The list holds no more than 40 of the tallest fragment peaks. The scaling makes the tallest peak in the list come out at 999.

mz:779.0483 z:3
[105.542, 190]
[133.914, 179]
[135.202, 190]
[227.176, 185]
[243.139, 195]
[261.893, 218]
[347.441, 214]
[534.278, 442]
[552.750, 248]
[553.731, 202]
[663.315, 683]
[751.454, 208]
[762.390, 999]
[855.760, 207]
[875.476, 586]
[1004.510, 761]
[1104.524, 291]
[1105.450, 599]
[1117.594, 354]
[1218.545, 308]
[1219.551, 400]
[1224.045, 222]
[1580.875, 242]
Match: NKADM(+15.99)VDDAELLELVEMEVR
Assignment confidence: 90%
Formula: C97H163N25O37S2 | Calculated mass: 2334.1083 Da | Mass error: +6.3 ppm | Explained intensity: 65% | Bonds covered: 7 of 19 | From protein: Elongation factor Tu (tuf, A0A1M6M036) | Location: 136-155 | Precursor neutral mass: 2334.123 Da | Termini: one end was not made by the enzyme | Order taken from the database: N1-E10, M17-R20
Annotated peaks:
[105.542, 190] (none)
[133.914, 179] (none)
[135.202, 190] (none)
[227.176, 185] (internal LL)
[243.139, 195] (none)
[261.893, 218] (none)
[347.441, 214] (none)
[534.278, 442] (y4+)
[552.750, 248] (none)
[553.731, 202] (none)
[663.315, 683] (y5+)
[751.454, 208] (none)
[762.390, 999] (y6+)
[855.760, 207] (none)
[875.476, 586] (y7+)
[1004.510, 761] (y8+)
[1104.524, 291] (none)
[1105.450, 599] (b10+)
[1117.594, 354] (y9+)
[1218.545, 308] (b11+)
[1219.551, 400] (b11+ isotope)
[1224.045, 222] (none)
[1580.875, 242] (none)

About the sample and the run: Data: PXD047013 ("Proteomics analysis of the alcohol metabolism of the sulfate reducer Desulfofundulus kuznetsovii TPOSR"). The sample was obtained from Desulfofundulus sp. TPOSR. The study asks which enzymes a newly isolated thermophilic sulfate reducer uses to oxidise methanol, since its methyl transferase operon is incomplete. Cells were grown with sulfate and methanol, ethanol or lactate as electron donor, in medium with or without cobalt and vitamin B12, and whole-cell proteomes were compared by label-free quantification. Proteins were subjected to digestion with trypsin. Instrument: Orbitrap Exploris 480, HCD.